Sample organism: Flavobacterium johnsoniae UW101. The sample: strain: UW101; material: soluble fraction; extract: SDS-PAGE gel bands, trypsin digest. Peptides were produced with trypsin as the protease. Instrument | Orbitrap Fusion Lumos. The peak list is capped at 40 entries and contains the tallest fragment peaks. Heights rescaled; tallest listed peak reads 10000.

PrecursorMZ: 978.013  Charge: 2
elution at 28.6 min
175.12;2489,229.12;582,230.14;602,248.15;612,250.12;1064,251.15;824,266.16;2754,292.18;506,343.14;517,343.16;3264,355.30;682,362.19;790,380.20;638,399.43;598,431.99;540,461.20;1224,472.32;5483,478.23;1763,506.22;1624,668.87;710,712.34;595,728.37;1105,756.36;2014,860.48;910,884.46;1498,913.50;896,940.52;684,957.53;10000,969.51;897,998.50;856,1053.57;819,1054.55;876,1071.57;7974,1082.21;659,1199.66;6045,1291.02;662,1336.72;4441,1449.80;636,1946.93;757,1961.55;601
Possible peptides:
  LDNYLHKNPTTADALLR (confidence 0.99)
Formula: C86H139N25O27
Calculated monoisotopic mass: 1954.0272 Da
Share of listed intensity explained: 82%
Bonds covered: 10 of 16
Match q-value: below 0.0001
Source protein: DNA topoisomerase (ATP-hydrolyzing) (Fjoh_2473, A5FH12)
Neutral mass: 1954.011 Da
Ions assigned:
ion	m/z
y9	957.53
y10	1071.57
y11	1199.66
y4	472.32
y12	1336.72
b3	343.16
internal HK	266.16
y1	175.12
b6	756.36
a4	478.23
b4	506.22
b7	884.46
a6	728.37
y8	860.48
precursor-NH3^2+	969.51
y10-NH3	1054.55
b8	998.50
internal LH	251.15
y12^2+	668.87
internal HKN	380.20
y13	1449.80
b2	229.12